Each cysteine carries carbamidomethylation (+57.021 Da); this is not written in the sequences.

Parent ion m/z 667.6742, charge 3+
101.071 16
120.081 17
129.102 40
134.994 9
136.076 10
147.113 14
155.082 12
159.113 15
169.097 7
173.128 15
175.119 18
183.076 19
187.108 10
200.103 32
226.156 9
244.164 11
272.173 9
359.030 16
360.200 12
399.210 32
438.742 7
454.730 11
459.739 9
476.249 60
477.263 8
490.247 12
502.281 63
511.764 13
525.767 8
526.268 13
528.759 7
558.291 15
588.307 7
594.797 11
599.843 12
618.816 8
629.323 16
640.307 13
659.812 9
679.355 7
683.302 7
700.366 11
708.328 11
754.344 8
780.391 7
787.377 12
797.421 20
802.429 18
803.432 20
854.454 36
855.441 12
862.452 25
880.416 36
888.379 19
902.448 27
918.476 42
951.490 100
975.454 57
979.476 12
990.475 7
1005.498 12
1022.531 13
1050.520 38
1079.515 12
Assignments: 951.49: y11; 476.25: y11++; 129.10: y1-H2O; 1050.52: b10; 854.45: y10; 200.10: int(AAG); 399.21: y9++; 797.42: y9; 629.32: y7; 101.07: Imm-Q; 558.29: y6; 147.11: y1; 511.76: y12++; 1022.53: y12; 490.25: b9++; 979.48: b9; 1005.50: y12-NH3; 244.16: y2; 454.73: b8++; 700.37: y8; 226.16: b2; 525.77: b10++; 780.39: b7; 683.30: int(PEQEQA)
Call: PKAPEQEQAAPGPAAGGEAPK
Posterior probability: 0.99
Molecular formula: C86H137N25O30
Theoretical neutral mass: 1999.9963 Da
Precursor mass error: +2.2 ppm
Share of listed intensity explained: 46%
Precursor neutral mass: 2000.001 Da

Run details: Material from Homo sapiens was analysed. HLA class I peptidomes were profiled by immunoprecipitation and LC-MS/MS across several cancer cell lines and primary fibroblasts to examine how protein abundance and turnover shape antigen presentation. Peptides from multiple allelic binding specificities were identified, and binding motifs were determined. Recorded for this sample: strain: HCC1937; material: cells; extract: HLA class I bound peptides (immunoprecipitation); method: Q Exactive. Fragmented using HCD.